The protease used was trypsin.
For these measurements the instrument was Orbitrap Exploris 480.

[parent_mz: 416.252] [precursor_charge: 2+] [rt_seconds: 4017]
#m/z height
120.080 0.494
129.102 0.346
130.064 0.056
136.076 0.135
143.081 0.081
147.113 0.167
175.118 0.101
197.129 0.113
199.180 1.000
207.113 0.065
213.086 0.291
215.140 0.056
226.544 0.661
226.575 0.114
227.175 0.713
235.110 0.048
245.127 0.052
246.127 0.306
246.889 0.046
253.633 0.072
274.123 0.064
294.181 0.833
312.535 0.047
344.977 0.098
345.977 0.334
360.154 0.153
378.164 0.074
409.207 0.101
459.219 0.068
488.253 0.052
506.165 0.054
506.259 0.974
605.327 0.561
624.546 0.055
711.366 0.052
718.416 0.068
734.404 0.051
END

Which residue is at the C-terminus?
K, lysine.

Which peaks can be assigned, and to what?
  147.11 y1
  294.18 y2
  409.21 y3
  506.26 y4
  253.63 y4(2+)
  605.33 y5
  718.42 y6
  227.18 b2
  129.10 y1-H2O
  488.25 y4-H2O
  199.18 a2
  197.13 int(VP)
  213.09 int(PD)
  360.15 int(PDF)
  459.22 int(VPDF)
  120.08 immonium F

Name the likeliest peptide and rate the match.
#1 LLVPDFK (prob. 99%)

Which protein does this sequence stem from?
Type II/III secretion system secretin-like domain-containing protein (CBS1_05885, A0ABX5QSD1), residues 1061 to 1067.

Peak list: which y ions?
y1, y2, y3, y4, y5 and y6.

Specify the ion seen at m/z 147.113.
The peak at m/z 147.113 comes from y1, that is, the last residue (K), charge 1+.